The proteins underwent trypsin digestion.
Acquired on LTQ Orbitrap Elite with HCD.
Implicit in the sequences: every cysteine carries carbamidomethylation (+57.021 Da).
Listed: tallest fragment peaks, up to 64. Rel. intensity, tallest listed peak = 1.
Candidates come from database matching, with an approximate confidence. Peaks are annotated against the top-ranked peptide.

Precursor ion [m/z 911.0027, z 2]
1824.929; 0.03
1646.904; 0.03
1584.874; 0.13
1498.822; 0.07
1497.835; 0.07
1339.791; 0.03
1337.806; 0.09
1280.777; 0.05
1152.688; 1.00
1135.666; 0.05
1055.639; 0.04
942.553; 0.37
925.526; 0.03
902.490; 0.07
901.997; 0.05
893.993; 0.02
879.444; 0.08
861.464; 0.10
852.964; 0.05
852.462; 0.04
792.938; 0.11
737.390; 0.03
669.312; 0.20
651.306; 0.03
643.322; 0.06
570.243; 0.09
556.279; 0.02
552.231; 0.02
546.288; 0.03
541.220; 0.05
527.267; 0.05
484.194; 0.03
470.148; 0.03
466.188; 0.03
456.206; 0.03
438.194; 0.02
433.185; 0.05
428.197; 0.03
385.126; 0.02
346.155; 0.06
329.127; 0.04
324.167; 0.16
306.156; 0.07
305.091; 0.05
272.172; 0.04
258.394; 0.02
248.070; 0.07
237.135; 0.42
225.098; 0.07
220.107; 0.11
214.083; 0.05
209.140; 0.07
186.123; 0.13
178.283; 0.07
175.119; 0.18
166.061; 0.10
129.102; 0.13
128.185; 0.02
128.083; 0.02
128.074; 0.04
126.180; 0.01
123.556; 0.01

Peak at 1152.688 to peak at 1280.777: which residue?
That is a gap of 128.089, so it matches lysine (K) (residue mass 128.095).

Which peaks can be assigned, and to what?
175.119 y(1) +R, 942.553 y(8), 1055.639 y(9) +I, 1152.688 y(10) +P, 1280.777 y(11) +K, 1337.806 y(12) +G, 1497.835 y(13) +C, 1584.874 y(14) +S, 792.938 y(14)(2+), 861.464 y(15)(2+) +H, 237.135 b(2) +VH, 324.167 b(3) +S, 484.194 b(4) +C, 541.220 b(5) +G, 669.312 b(6) +K, 879.444 b(8) +PI, 1646.904 b(15), 925.526 y(8)-NH3, 1135.666 y(10)-NH3, 852.462 y(15)-H2O(2+), 852.964 y(15)-NH3(2+), 306.156 b(3)-H2O, 466.188 b(4)-H2O, 651.306 b(6)-H2O, 209.140 a(2), 901.997 precursor-H2O(2+), 902.490 precursor-NH3(2+), 186.123 int GK, 225.098 int HS, 248.070 int SC, 305.091 int SCG, 329.127 int PAC, 346.155 int CGK, 385.126 int HSC, 428.197 int PACV, 433.185 int SCGK, 527.267 int PACVV

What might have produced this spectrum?
* VHSCGKPIPACVVLKR, probability 99%

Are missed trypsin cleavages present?
Yes, 1: after K15.